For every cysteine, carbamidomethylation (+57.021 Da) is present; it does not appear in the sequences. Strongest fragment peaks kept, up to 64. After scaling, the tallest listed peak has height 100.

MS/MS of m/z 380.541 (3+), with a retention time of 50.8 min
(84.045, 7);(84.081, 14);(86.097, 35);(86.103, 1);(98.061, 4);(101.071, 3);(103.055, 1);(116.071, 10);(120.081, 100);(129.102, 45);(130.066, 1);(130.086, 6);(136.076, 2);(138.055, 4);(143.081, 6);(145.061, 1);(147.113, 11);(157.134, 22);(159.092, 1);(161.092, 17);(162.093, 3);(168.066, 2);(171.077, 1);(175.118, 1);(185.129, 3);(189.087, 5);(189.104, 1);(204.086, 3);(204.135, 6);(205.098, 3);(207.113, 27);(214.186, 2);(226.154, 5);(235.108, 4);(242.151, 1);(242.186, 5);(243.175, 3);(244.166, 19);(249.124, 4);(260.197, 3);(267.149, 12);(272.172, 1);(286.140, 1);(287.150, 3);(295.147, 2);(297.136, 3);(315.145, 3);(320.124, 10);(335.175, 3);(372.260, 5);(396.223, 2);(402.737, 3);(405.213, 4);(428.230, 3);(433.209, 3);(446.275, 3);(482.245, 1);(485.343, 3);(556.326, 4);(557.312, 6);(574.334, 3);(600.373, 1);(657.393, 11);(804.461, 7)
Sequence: TSFFGDLKPK (99%)
Modified residues: none | Formula: C54H82N12O15 | Calculated mass: 1138.6023 Da | Matched intensity: 70% | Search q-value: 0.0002 | From protein: VWFC domain-containing protein (DPMN_064741, A0A9D4CCS6) | Organism: Dreissena polymorpha | Order taken from the database: T1-S2
Explained peaks:
  84.081 immonium K-NH3
  86.097 immonium L/I
  120.081 immonium F
  129.102 y_1-H2O
  130.086 y_1-NH3
  147.113 y_1
  161.092 a_2
  162.093 a_2 13C
  171.077 b_2-H2O
  189.087 b_2
  205.098 int(FG)
  207.113 int(SF-CO)
  226.154 y_2-H2O
  235.108 int(SF)
  242.186 int(LK)
  243.175 y_4 2+
  244.166 y_2
  286.140 int(GDL)
  320.124 int(FGD)
  372.260 y_3
  402.737 y_7 2+
  433.209 int(FGDL)
  485.343 y_4
  600.373 y_5
  657.393 y_6
  804.461 y_7

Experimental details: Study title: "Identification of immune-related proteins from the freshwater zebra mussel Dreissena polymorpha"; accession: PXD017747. The sample analysed here came from Dreissena polymorpha. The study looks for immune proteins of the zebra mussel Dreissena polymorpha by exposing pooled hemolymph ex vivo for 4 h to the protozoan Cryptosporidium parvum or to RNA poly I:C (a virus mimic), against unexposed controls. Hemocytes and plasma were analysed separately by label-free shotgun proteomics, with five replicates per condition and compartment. Protease used: trypsin. Acquisition was done on Q Exactive HF.